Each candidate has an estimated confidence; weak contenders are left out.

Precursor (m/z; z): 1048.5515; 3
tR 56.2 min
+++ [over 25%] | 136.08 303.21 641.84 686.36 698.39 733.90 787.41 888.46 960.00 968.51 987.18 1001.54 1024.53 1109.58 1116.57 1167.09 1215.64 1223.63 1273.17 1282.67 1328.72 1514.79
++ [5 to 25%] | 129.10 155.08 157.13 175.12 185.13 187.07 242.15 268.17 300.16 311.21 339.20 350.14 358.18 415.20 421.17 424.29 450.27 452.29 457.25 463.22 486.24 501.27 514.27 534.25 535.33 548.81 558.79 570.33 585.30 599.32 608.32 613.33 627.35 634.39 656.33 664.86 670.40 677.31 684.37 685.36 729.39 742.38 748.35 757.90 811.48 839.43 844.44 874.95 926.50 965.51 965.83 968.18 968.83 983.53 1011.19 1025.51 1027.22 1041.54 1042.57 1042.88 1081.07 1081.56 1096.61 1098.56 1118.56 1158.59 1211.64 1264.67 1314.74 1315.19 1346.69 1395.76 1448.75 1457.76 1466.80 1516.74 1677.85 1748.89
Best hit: IAGPLM[Oxidation]VIDGIEGIAYGEIVDITTPNGDKR (confidence 99%)
Formula: C138H227N35O46S
Precursor mass error: +3.4 ppm
Bonds covered: 25 of 29
Protein match: A-type ATP synthase subunit B (atpB, Q6LYE6)
Organism: Methanococcus maripaludis
Neutral mass: 3142.633 Da
Annotation:
* 136.08 = imm Y
* 155.08 = int GP
* 157.13 = a2
* 175.12 = y1
* 185.13 = b2
* 187.07 = int EG
* 242.15 = b3
* 268.17 = int GPL
* 300.16 = int GIE
* 303.21 = y2
* 311.21 = a4
* 339.20 = b4
* 350.14 = int YGE
* 358.18 = int PLM[Oxidation]
* 415.20 = int GPLM[Oxidation]
* 421.17 = int AYGE
* 424.29 = a5
* 452.29 = b5
* 457.25 = int PLM[Oxidation]V
* 463.22 = int YGEI
* 501.27 = y9(2+)
* 535.33 = b6-CH4SO
* 558.79 = y10(2+)
* 570.33 = int PLM[Oxidation]VI
* 599.32 = b6
* 608.32 = y11(2+)
* 634.39 = b7-CH4SO
* 664.86 = y12(2+)
* 670.40 = a7
* 685.36 = int PLM[Oxidation]VID
* 686.36 = y6
* 698.39 = b7
* 729.39 = y13(2+)
* 757.90 = y14(2+)
* 787.41 = y7
* 811.48 = b8
* 839.43 = y15(2+)
* 874.95 = y16(2+)
* 888.46 = y8
* 926.50 = b9
* 960.00 = y18(2+)
* 965.51 = b10-H2O
* 968.18 = y27(3+)
* 968.51 = y27(3+) M+1
* 983.53 = b10
* 987.18 = y28(3+)
* 1001.54 = y9
* 1024.53 = y19(2+)
* 1027.22 = prec-CH4SO(3+)
* 1042.88 = prec-NH3(3+)
* 1081.07 = y20(2+)
* 1096.61 = b11
* 1098.56 = y10-H2O
* 1109.58 = y21(2+)
* 1116.57 = y10
* 1158.59 = y22-NH3(2+)
* 1167.09 = y22(2+)
* 1215.64 = y11
* 1223.63 = y23(2+)
* 1264.67 = b13-H2O
* 1273.17 = y24(2+)
* 1282.67 = b13
* 1328.72 = y12
* 1346.69 = y25(2+)
* 1395.76 = b14
* 1457.76 = y13
* 1466.80 = b15
* 1514.79 = y14
* 1677.85 = y15
* 1748.89 = y16

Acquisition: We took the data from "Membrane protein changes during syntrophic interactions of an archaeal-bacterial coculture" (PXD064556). Species listed for the study: Nitratidesulfovibrio vulgaris str. Hildenborough and Methanococcus maripaludis S2. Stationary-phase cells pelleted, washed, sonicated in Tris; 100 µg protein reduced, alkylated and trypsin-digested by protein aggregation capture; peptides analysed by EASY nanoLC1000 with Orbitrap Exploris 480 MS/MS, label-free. Experimental condition: treatment: monoculture; material: whole cells; medium: CCMA medium, anaerobic, 37 °C; time: stationary phase. The protease here was trypsin. Acquisition details: instrument Orbitrap Exploris 480, fragmentation HCD.